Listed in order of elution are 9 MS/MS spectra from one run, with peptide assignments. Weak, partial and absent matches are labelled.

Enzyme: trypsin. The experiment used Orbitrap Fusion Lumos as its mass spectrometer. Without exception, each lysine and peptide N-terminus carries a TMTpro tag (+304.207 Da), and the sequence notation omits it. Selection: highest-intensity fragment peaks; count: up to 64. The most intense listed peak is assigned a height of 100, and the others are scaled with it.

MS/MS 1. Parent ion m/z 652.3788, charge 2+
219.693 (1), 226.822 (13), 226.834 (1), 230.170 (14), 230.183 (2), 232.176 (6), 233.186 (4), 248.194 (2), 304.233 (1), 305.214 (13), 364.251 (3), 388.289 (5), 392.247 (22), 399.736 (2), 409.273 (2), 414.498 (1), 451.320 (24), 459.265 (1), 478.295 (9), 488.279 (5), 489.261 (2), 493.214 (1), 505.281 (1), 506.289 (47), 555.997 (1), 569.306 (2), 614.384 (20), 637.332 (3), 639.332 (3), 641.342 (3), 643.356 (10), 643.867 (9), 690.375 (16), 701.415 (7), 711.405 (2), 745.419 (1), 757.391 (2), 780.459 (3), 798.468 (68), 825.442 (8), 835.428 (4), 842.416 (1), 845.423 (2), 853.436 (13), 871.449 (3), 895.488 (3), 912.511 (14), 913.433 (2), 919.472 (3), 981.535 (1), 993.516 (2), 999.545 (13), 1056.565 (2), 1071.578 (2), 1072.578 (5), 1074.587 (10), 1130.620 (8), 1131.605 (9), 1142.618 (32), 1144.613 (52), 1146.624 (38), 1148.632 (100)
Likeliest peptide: unidentified

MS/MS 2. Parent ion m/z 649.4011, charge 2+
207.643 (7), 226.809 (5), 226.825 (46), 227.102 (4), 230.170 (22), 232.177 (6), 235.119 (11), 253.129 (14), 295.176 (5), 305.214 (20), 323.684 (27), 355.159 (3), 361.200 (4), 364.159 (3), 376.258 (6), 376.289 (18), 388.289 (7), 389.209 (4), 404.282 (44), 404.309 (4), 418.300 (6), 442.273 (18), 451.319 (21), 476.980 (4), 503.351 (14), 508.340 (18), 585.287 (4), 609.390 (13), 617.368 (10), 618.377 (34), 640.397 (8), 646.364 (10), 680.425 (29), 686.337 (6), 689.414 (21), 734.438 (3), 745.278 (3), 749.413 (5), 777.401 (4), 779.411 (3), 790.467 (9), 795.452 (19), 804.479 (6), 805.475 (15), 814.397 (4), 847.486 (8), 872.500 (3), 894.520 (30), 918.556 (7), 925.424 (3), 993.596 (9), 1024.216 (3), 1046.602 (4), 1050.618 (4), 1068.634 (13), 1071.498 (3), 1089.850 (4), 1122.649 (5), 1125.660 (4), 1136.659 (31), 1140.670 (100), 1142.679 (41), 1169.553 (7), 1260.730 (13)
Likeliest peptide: VVDATGK
Confidence: weak, 50%
Other possibilities: VDVATGK (very weak, 15%); another sequence or form (very weak, 35%)
Explained peaks (top candidate):
207.643 7 unassigned
226.809 5 unassigned
226.825 46 unassigned
227.102 4 unassigned
230.170 22 unassigned
232.177 6 unassigned
235.119 11 unassigned
253.129 14 unassigned
295.176 5 unassigned
305.214 20 intact tag
323.684 27 unassigned
355.159 3 unassigned
361.200 4 unassigned
364.159 3 unassigned
376.258 6 unassigned
376.289 18 a1+
388.289 7 unassigned
389.209 4 unassigned
404.282 44 b1+
404.309 4 unassigned
418.300 6 unassigned
442.273 18 unassigned
451.319 21 y1+
476.980 4 unassigned
503.351 14 b2+
508.340 18 y2+
585.287 4 unassigned
609.390 13 y3+
617.368 10 unassigned
618.377 34 b3+
640.397 8 parent-H2O++
646.364 10 unassigned
680.425 29 y4+
686.337 6 unassigned
689.414 21 b4+
734.438 3 unassigned
745.278 3 unassigned
749.413 5 unassigned
777.401 4 unassigned
779.411 3 unassigned
790.467 9 b5+
795.452 19 y5+
804.479 6 unassigned
805.475 15 unassigned
814.397 4 unassigned
847.486 8 b6+
872.500 3 unassigned
894.520 30 y6+
918.556 7 unassigned
925.424 3 unassigned
993.596 9 unassigned
1024.216 3 unassigned
1046.602 4 unassigned
1050.618 4 unassigned
1068.634 13 unassigned
1071.498 3 unassigned
1089.850 4 unassigned
1122.649 5 unassigned
1125.660 4 unassigned
1136.659 31 unassigned
1140.670 100 unassigned
1142.679 41 unassigned
1169.553 7 unassigned
1260.730 13 unassigned

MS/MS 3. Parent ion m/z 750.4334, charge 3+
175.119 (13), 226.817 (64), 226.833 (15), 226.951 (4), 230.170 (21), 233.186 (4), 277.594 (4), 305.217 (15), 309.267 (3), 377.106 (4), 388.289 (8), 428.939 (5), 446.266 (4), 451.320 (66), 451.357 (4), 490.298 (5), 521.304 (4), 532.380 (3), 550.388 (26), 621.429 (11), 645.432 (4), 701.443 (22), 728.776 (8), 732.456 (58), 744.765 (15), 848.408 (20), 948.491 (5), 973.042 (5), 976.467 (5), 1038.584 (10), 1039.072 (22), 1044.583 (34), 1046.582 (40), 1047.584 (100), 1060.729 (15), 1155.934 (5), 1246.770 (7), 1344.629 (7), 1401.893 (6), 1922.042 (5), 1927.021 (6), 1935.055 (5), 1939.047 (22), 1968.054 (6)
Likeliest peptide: GQNEDQNVGIKVALR
Confidence: moderate, 75%
Other possibilities: another sequence or form (very weak, 25%)
Explained peaks:
175.119 13 y1+
226.817 64 unassigned
226.833 15 unassigned
226.951 4 unassigned
230.170 21 unassigned
233.186 4 unassigned
277.594 4 unassigned
305.217 15 intact tag
309.267 3 unassigned
377.106 4 unassigned
388.289 8 unassigned
428.939 5 unassigned
446.266 4 unassigned
451.320 66 unassigned
451.357 4 unassigned
490.298 5 b2+
521.304 4 unassigned
532.380 3 unassigned
550.388 26 unassigned
621.429 11 unassigned
645.432 4 unassigned
701.443 22 y10++
728.776 8 unassigned
732.456 58 unassigned
744.765 15 parent-NH3+++
848.408 20 b5+
948.491 5 unassigned
973.042 5 b13-NH3++
976.467 5 b6+
1038.584 10 unassigned
1039.072 22 unassigned
1044.583 34 unassigned
1046.582 40 unassigned
1047.584 100 unassigned
1060.729 15 y7+
1155.934 5 unassigned
1246.770 7 unassigned
1344.629 7 unassigned
1401.893 6 y10+
1922.042 5 unassigned
1927.021 6 unassigned
1935.055 5 unassigned
1939.047 22 unassigned
1968.054 6 unassigned

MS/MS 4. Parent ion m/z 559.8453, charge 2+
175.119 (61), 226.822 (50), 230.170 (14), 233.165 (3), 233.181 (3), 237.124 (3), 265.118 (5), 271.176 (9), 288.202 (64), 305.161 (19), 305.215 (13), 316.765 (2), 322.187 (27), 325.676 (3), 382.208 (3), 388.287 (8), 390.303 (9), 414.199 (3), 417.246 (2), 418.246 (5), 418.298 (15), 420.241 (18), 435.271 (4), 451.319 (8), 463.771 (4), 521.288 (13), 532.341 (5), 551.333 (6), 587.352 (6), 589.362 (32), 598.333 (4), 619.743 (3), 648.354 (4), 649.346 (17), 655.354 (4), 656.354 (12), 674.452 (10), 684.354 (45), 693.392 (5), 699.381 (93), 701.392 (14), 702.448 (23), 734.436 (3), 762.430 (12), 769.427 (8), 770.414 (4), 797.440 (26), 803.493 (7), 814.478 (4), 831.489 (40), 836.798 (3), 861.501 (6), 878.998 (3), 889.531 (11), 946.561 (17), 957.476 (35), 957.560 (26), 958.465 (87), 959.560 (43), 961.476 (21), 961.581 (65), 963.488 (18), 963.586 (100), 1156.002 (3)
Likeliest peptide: INGIELR
Confidence: moderate, 80%
Other possibilities: another sequence or form (very weak, 20%)
Explained peaks:
175.119 61 y1+
226.822 50 unassigned
230.170 14 unassigned
233.165 3 unassigned
233.181 3 unassigned
237.124 3 unassigned
265.118 5 unassigned
271.176 9 y2-NH3+
288.202 64 y2+
305.161 19 unassigned
305.215 13 intact tag
316.765 2 unassigned
322.187 27 unassigned
325.676 3 unassigned
382.208 3 unassigned
388.287 8 unassigned
390.303 9 a1+
414.199 3 int. NGIE
417.246 2 y3+
418.246 5 unassigned
418.298 15 b1+
420.241 18 unassigned
435.271 4 unassigned
451.319 8 unassigned
463.771 4 unassigned
521.288 13 unassigned
532.341 5 b2+
551.333 6 parent-NH3++
587.352 6 y5+
589.362 32 b3+
598.333 4 unassigned
619.743 3 unassigned
648.354 4 unassigned
649.346 17 unassigned
655.354 4 unassigned
656.354 12 unassigned
674.452 10 a4+
684.354 45 unassigned
693.392 5 unassigned
699.381 93 unassigned
701.392 14 y6+
702.448 23 b4+
734.436 3 unassigned
762.430 12 unassigned
769.427 8 unassigned
770.414 4 unassigned
797.440 26 unassigned
803.493 7 a5+
814.478 4 unassigned
831.489 40 b5+
836.798 3 unassigned
861.501 6 unassigned
878.998 3 unassigned
889.531 11 unassigned
946.561 17 unassigned
957.476 35 unassigned
957.560 26 unassigned
958.465 87 unassigned
959.560 43 unassigned
961.476 21 unassigned
961.581 65 unassigned
963.488 18 unassigned
963.586 100 unassigned
1156.002 3 unassigned

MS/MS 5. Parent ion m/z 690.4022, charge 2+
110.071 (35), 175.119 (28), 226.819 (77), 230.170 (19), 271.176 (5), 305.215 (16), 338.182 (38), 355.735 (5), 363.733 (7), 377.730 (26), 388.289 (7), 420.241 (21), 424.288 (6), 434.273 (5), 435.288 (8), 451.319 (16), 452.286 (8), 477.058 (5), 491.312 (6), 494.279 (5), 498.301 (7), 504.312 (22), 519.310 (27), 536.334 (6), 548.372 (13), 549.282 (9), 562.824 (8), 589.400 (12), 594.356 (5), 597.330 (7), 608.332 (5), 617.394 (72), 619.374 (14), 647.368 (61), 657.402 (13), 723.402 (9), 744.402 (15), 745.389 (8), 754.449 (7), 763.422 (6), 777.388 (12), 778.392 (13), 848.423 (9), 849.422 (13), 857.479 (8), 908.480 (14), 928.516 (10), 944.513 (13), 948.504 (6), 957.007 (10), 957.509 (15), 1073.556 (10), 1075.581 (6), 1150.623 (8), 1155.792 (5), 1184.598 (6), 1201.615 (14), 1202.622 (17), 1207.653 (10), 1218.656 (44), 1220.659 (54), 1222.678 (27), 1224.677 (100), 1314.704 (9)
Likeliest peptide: FAAEQGIALR
Confidence: strong, 90%
Explained peaks:
110.071 35 unassigned
175.119 28 y1+
226.819 77 unassigned
230.170 19 unassigned
271.176 5 y2-NH3+
305.215 16 intact tag
338.182 38 unassigned
355.735 5 unassigned
363.733 7 unassigned
377.730 26 unassigned
388.289 7 unassigned
420.241 21 y8-H2O++
424.288 6 a1+
434.273 5 unassigned
435.288 8 unassigned
451.319 16 unassigned
452.286 8 b1+
477.058 5 unassigned
491.312 6 unassigned
494.279 5 unassigned
498.301 7 unassigned
504.312 22 unassigned
519.310 27 unassigned
536.334 6 unassigned
548.372 13 unassigned
549.282 9 unassigned
562.824 8 unassigned
589.400 12 unassigned
594.356 5 b3+
597.330 7 unassigned
608.332 5 unassigned
617.394 72 unassigned
619.374 14 unassigned
647.368 61 unassigned
657.402 13 y6+
723.402 9 b4+
744.402 15 unassigned
745.389 8 unassigned
754.449 7 unassigned
763.422 6 unassigned
777.388 12 unassigned
778.392 13 unassigned
848.423 9 unassigned
849.422 13 unassigned
857.479 8 y8+
908.480 14 b6+
928.516 10 y9+
944.513 13 unassigned
948.504 6 unassigned
957.007 10 unassigned
957.509 15 unassigned
1073.556 10 unassigned
1075.581 6 b8-NH3+
1150.623 8 unassigned
1155.792 5 unassigned
1184.598 6 unassigned
1201.615 14 unassigned
1202.622 17 unassigned
1207.653 10 unassigned
1218.656 44 unassigned
1220.659 54 unassigned
1222.678 27 unassigned
1224.677 100 unassigned
1314.704 9 unassigned

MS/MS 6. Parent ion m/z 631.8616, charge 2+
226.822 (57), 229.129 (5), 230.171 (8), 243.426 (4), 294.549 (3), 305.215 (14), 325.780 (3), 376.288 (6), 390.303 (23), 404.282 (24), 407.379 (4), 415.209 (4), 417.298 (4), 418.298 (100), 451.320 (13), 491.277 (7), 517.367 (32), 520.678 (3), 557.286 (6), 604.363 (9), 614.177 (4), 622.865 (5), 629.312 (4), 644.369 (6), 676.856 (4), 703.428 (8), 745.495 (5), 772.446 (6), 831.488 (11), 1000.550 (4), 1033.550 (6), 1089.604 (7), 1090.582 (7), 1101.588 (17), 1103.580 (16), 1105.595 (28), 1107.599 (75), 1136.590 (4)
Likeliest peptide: GELVQWAR
Confidence: moderate, 75%
Other possibilities: another sequence or form (very weak, 25%)
Explained peaks:
226.822 57 unassigned
229.129 5 y2-NH3+
230.171 8 unassigned
243.426 4 unassigned
294.549 3 unassigned
305.215 14 intact tag
325.780 3 unassigned
376.288 6 unassigned
390.303 23 unassigned
404.282 24 unassigned
407.379 4 unassigned
415.209 4 y3-NH3+
417.298 4 unassigned
418.298 100 unassigned
451.320 13 unassigned
491.277 7 b2+
517.367 32 unassigned
520.678 3 unassigned
557.286 6 unassigned
604.363 9 b3+
614.177 4 unassigned
622.865 5 unassigned
629.312 4 unassigned
644.369 6 unassigned
676.856 4 unassigned
703.428 8 b4+
745.495 5 unassigned
772.446 6 y6+
831.488 11 b5+
1000.550 4 unassigned
1033.550 6 unassigned
1089.604 7 unassigned
1090.582 7 unassigned
1101.588 17 unassigned
1103.580 16 unassigned
1105.595 28 unassigned
1107.599 75 unassigned
1136.590 4 unassigned

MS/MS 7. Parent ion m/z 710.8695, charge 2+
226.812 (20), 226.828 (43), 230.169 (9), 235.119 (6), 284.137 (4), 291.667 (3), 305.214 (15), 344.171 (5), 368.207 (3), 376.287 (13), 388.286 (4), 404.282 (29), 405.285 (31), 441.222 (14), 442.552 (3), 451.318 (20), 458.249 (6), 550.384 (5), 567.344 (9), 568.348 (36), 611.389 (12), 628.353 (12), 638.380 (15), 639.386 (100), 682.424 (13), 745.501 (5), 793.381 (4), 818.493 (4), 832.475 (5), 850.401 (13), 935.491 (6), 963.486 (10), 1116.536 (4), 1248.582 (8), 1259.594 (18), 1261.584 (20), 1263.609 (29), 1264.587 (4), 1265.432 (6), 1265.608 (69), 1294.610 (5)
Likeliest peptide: GMNGEGLPWR
Confidence: moderate, 65%
Other possibilities: another sequence or form (very weak, 35%)
Explained peaks:
226.812 20 unassigned
226.828 43 unassigned
230.169 9 unassigned
235.119 6 unassigned
284.137 4 unassigned
291.667 3 unassigned
305.214 15 intact tag
344.171 5 y2-NH3+
368.207 3 unassigned
376.287 13 unassigned
388.286 4 unassigned
404.282 29 unassigned
405.285 31 unassigned
441.222 14 y3-NH3+
442.552 3 unassigned
451.318 20 unassigned
458.249 6 y3+
550.384 5 unassigned
567.344 9 unassigned
568.348 36 unassigned
611.389 12 unassigned
628.353 12 y5+
638.380 15 unassigned
639.386 100 unassigned
682.424 13 unassigned
745.501 5 unassigned
793.381 4 b5+
818.493 4 unassigned
832.475 5 unassigned
850.401 13 b6+
935.491 6 a7+
963.486 10 b7+
1116.536 4 unassigned
1248.582 8 unassigned
1259.594 18 unassigned
1261.584 20 unassigned
1263.609 29 unassigned
1264.587 4 unassigned
1265.432 6 unassigned
1265.608 69 unassigned
1294.610 5 unassigned

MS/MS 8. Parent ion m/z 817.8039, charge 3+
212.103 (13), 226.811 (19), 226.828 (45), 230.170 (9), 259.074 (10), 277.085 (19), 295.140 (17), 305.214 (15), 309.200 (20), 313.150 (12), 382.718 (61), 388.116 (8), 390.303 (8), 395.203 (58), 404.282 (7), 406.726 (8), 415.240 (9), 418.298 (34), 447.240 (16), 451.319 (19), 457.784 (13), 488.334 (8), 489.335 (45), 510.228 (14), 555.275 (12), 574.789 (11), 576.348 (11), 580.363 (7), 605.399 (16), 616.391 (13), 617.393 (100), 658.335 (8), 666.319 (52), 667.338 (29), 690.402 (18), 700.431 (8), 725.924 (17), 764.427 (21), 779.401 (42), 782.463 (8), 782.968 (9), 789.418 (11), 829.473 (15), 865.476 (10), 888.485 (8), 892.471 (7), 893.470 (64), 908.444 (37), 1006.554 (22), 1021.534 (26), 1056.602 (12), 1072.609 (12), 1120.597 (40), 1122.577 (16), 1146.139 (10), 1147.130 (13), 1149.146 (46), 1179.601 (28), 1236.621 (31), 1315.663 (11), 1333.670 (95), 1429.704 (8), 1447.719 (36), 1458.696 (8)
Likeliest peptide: VKEGELDALVATQLNSR
Confidence: moderate, 65%
Other possibilities: another sequence or form (very weak, 35%)
Explained peaks:
212.103 13 unassigned
226.811 19 unassigned
226.828 45 unassigned
230.170 9 unassigned
259.074 10 unassigned
277.085 19 unassigned
295.140 17 unassigned
305.214 15 intact tag
309.200 20 unassigned
313.150 12 unassigned
382.718 61 unassigned
388.116 8 unassigned
390.303 8 unassigned
395.203 58 unassigned
404.282 7 b1+
406.726 8 unassigned
415.240 9 unassigned
418.298 34 unassigned
447.240 16 unassigned
451.319 19 unassigned
457.784 13 unassigned
488.334 8 unassigned
489.335 45 unassigned
510.228 14 unassigned
555.275 12 unassigned
574.789 11 unassigned
576.348 11 b5++
580.363 7 unassigned
605.399 16 unassigned
616.391 13 unassigned
617.393 100 unassigned
658.335 8 unassigned
666.319 52 unassigned
667.338 29 unassigned
690.402 18 b7++
700.431 8 unassigned
725.924 17 b8++
764.427 21 unassigned
779.401 42 unassigned
782.463 8 b9++
782.968 9 b9++ isotope
789.418 11 y7+
829.473 15 unassigned
865.476 10 unassigned
888.485 8 y8+
892.471 7 unassigned
893.470 64 unassigned
908.444 37 unassigned
1006.554 22 unassigned
1021.534 26 unassigned
1056.602 12 unassigned
1072.609 12 y10+
1120.597 40 unassigned
1122.577 16 unassigned
1146.139 10 unassigned
1147.130 13 unassigned
1149.146 46 unassigned
1179.601 28 unassigned
1236.621 31 unassigned
1315.663 11 unassigned
1333.670 95 unassigned
1429.704 8 unassigned
1447.719 36 unassigned
1458.696 8 unassigned
Probably co-isolated: LAQM(+15.99)EINPGGTLELGVDYGR, charge 3, m/z 818.43; its peaks: y3+ 395.203, b2+ 489.335, y4+ 510.228, b3+ 617.393, y6+ 666.319, b4+ 764.427, y7+ 779.401, b5+ 893.470, y8+ 908.444, b6+ 1006.554, y9+ 1021.534, b7+ 1120.597, y10+ 1122.577, y11+ 1179.601, y12+ 1236.621, y13+ 1333.670, y14+ 1447.719

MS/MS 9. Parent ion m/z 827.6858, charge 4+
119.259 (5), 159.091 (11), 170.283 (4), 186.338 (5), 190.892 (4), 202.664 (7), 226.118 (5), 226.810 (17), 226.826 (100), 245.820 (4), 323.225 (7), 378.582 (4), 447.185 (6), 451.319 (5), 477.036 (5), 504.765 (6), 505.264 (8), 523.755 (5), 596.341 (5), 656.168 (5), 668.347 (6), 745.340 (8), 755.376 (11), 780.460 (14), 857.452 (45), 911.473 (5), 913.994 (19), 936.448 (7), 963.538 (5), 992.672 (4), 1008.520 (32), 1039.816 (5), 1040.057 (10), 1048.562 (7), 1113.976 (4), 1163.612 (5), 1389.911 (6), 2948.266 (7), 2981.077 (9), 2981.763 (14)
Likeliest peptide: ALPDEERQEIIDIVTSWPGVSGAHDLR
Confidence: strong, 90%
Explained peaks:
119.259 5 unassigned
159.091 11 Imm-W
170.283 4 unassigned
186.338 5 unassigned
190.892 4 unassigned
202.664 7 unassigned
226.118 5 unassigned
226.810 17 unassigned
226.826 100 unassigned
245.820 4 unassigned
323.225 7 unassigned
378.582 4 unassigned
447.185 6 unassigned
451.319 5 unassigned
477.036 5 unassigned
504.765 6 y10++
505.264 8 unassigned
523.755 5 unassigned
596.341 5 unassigned
656.168 5 unassigned
668.347 6 y6+
745.340 8 unassigned
755.376 11 y7+
780.460 14 unassigned
857.452 45 b12++
911.473 5 y9+
913.994 19 b13++
936.448 7 unassigned
963.538 5 unassigned
992.672 4 unassigned
1008.520 32 y10+
1039.816 5 unassigned
1040.057 10 unassigned
1048.562 7 b16-H2O++
1113.976 4 unassigned
1163.612 5 unassigned
1389.911 6 unassigned
2948.266 7 unassigned
2981.077 9 unassigned
2981.763 14 unassigned